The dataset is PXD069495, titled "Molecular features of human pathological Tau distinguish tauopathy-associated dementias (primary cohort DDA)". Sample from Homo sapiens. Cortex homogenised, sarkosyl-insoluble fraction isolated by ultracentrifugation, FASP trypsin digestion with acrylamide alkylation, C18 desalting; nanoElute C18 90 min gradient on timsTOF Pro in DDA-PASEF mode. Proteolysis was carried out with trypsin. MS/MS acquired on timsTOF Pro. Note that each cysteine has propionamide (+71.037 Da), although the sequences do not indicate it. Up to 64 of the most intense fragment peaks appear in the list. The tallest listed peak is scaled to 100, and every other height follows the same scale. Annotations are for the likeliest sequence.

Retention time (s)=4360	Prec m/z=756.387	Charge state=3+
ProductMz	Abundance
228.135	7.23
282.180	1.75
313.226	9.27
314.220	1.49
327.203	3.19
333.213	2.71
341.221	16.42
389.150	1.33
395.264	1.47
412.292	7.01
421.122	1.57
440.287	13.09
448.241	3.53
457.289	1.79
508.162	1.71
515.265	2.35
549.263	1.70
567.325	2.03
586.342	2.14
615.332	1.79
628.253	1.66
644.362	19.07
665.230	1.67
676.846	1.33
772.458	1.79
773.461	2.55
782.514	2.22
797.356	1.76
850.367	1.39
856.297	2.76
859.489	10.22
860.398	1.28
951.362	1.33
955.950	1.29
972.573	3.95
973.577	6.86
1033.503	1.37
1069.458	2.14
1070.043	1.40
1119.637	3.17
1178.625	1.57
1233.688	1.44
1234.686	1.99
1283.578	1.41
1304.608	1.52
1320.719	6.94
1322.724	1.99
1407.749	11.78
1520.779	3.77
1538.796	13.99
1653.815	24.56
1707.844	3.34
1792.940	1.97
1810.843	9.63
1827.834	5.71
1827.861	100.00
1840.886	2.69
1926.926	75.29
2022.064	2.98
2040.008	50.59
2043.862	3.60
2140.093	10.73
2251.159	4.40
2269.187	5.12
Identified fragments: y3 +VSK at 333.21, y4 +D at 448.24, y6 +PV at 644.36, y7 +K at 772.46, y8 +S at 859.49, y9 +L at 972.57, y10 +F at 1119.64, y11 +N at 1233.69, y12 +S at 1320.72, y13 +S at 1407.75, y14 +M at 1538.80, y15 +D at 1653.82, y16 +C at 1827.86, y17 +V at 1926.93, y18 +L at 2040.01, y19^2+ +V at 1070.04, b3 +GAV at 228.14, b4 +L at 341.22, b5 +V at 440.29, b8 +CDM at 860.40, y14-18 at 1520.78, y16-17 at 1810.84, a4 at 313.23, a5 at 412.29, int(VCD) at 389.15, int(CDM) at 421.12, y11 isotope at 1234.69
Plausible peptides:
- GAVLVCDMSSNFLSKPVDVSK: confident, 99%
Modified residues: only the fixed ones | Formula: C98H163N25O32S2 | Cleavages seen: 16 of 20 | Protein: Phosphoserine aminotransferase (PSAT1, Q9Y617) | Position in protein: 170-190